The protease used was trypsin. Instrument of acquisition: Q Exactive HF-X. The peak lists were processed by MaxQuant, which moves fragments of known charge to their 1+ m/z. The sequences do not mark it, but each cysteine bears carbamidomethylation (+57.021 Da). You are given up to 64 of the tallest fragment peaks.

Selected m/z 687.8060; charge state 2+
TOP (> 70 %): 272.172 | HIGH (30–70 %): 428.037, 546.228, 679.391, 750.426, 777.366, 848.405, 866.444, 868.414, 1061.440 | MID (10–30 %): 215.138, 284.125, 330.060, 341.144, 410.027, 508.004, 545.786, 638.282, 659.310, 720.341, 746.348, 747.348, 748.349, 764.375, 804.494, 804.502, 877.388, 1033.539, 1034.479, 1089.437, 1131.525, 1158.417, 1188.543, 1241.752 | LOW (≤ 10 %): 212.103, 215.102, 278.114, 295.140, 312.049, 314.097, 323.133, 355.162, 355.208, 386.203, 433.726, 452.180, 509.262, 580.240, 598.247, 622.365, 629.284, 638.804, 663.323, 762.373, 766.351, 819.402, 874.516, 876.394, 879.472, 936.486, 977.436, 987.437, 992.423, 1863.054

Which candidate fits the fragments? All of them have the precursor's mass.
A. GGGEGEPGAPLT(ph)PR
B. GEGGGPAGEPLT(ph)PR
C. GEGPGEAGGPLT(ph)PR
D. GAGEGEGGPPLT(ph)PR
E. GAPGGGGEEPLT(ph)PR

Answer: C, GEGPGEAGGPLT(ph)PR. Looking at matched b and y ions, we get 2 for A, 4 for B, 11 for C, 2 for D and 2 for E.

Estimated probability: 99%
Assignments:
mz,ion
272.17,y2
663.32,y5
720.34,y6
777.37,y7
848.41,y8
977.44,y9
1034.48,y10
1131.53,y11
1188.54,y12
341.14,b4
598.25,b7
355.21,y3-H3PO4
622.37,y6-H3PO4
679.39,y7-H3PO4
750.43,y8-H3PO4
879.47,y9-H3PO4
936.49,y10-H3PO4
1033.54,y11-H3PO4
545.79,y12-H3PO4^2
323.13,b4-H2O
580.24,b7-H2O
212.10,int(GPG)
284.13,int(EGP)
355.16,int(PGEA)